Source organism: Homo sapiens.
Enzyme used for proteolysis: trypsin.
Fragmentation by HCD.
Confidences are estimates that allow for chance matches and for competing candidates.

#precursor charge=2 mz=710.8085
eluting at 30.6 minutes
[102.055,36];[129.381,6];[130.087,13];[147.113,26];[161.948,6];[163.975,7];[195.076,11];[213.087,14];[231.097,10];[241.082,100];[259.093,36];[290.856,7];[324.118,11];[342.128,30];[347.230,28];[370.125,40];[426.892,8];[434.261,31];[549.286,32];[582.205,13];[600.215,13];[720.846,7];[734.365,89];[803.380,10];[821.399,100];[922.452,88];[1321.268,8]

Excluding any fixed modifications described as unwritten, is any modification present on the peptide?
Yes. Present: cyclisation to pyroglutamate on the N-terminus.

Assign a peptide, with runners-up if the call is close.
[Gln->pyro-Glu]-QEEETSGQDSSLK (99%)

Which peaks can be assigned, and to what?
| m/z | ion |
|---|---|
| 147.113 | y1 |
| 347.230 | y3 |
| 434.261 | y4 |
| 549.286 | y5 |
| 734.365 | y7 |
| 821.399 | y8 |
| 922.452 | y9 |
| 241.082 | b2 |
| 370.125 | b3 |
| 600.215 | b5 |
| 130.087 | y1-NH3 |
| 582.205 | b5-H2O |
| 213.087 | a2 |
| 342.128 | a3 |
| 231.097 | internal ET |
| 259.093 | internal EE |
| 102.055 | imm E |